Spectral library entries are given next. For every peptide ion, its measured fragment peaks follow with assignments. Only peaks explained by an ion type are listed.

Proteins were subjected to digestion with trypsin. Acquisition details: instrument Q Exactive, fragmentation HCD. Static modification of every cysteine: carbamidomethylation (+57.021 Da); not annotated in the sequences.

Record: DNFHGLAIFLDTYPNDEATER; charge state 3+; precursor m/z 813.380
110.072,7 <imm H> | 120.081,24 <imm F> | 136.076,37 <imm Y> | 175.119,8 <y1> |
233.165,5 <int. IF-CO> | 261.160,5 <int. IF> | 376.186,7 <int. FLD> | 466.210,24 <y8²⁺> |
476.247,6 <y4> | 508.255,5 <b9²⁺> | 605.287,10 <y5> | 672.839,5 <b12²⁺> |
684.310,8 <b6> | 720.317,7 <y6> | 755.348,19 <b7> | 834.357,12 <y7> |
868.432,32 <b8> | 931.412,100 <y8> | 1015.501,24 <b9> | 1094.476,10 <y9> |
1128.591,5 <b10> | 1195.519,6 <y10> | 1243.613,6 <b11> | 1310.552,7 <y11> |
1326.652,10 <b12-H2O> | 1344.670,15 <b12>
Certainty: high

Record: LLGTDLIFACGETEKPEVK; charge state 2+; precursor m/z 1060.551
129.103,4 <y1-H2O> | 130.087,3 <y1-NH3> | 147.113,5 <y1> | 199.181,17 <a2> |
227.175,14 <b2> | 246.182,12 <y2> | 274.105,4 <int. GTD> | 284.198,4 <b3> |
326.171,5 <int. PEV> | 330.167,4 <int. TDL> | 342.202,7 <int. DLI> | 359.192,6 <int. TEK> |
385.246,4 <b4> | 387.188,22 <int. LGTD> | 454.268,9 <y4-H2O> | 472.277,59 <y4> |
482.262,15 <b5-H2O> | 500.272,35 <b5> | 585.363,16 <a6> | 595.346,23 <b6-H2O> |
600.372,16 <y5> | 613.356,36 <b6> | 697.835,6 <y12²⁺> | 698.446,9 <a7> |
708.428,9 <b7-H2O> | 726.439,12 <b7> | 729.421,4 <y6> | 754.380,4 <y13²⁺> |
810.920,4 <y14²⁺> | 830.463,13 <y7> | 855.504,4 <b8-H2O> | 873.511,5 <b8> |
947.471,11 <y17²⁺> | 959.502,5 <y8> | 1004.007,5 <y18²⁺> | 1016.527,23 <y9> |
1051.544,7 <precursor-H2O²⁺> | 1176.557,36 <y10> | 1247.594,50 <y11> | 1376.666,5 <y12-H2O> |
1394.665,100 <y12> | 1507.750,31 <y13> | 1620.834,10 <y14>
Certainty: high